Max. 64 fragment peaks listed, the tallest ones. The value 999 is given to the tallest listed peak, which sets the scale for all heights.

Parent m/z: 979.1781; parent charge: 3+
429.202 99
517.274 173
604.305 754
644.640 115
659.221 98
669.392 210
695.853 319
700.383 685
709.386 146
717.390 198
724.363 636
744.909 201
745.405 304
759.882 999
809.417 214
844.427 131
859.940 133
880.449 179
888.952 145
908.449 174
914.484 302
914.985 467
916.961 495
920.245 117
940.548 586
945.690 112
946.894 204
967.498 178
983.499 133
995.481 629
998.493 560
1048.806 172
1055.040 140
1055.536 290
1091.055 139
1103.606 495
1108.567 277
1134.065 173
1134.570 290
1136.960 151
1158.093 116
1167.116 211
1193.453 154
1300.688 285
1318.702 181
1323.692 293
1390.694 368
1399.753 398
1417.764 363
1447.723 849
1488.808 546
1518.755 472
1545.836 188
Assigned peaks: y14++ = 759.88, y13 = 1447.72, y5 = 604.31, y13++ = 724.36, y8 = 995.48, b10 = 940.55, y19++ = 998.49, b16 = 1488.81, y18++ = 916.96, b11 = 1103.61, y14 = 1518.76, b15-H2O = 1399.75, y12 = 1390.69, b15 = 1417.76, y12++ = 695.85, y20++ 13C = 1055.54, y22++ 13C = 1134.57, b14-H2O = 1300.69, y9 = 1108.57, y15++ = 809.42, b7 = 669.39, y6 = 717.39, b17 = 1545.84, b14 = 1318.70, y7 = 880.45, y18-NH3++ = 908.45, y22++ = 1134.07, y4 = 517.27, y20++ = 1055.04, y16++ = 859.94
Candidate peptides:
* LGANSLLSAIYGGTVAGPNAIDYISNIDR	very strong
Calculated monoisotopic mass: 2934.5087 Da | Backbone bonds with an ion: 15 of 28 | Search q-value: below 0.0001 | Measured neutral mass: 2934.512 Da | Order not fixed by the main ion series: L1-L7, S8-A9, P18-A20, N26-R29

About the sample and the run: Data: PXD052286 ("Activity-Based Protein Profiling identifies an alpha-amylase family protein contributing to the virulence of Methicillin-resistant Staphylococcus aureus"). The sample was obtained from Staphylococcus aureus. Sample conditions: strain: USA300 JE2; material: cells; medium: tryptic soy agar with 100 mM MgCl2; time: 24 h growth; extract: streptavidin enrichment of probe-labelled proteins. The proteins were cleaved with trypsin. How were the spectra acquired? On LTQ Orbitrap, using CID.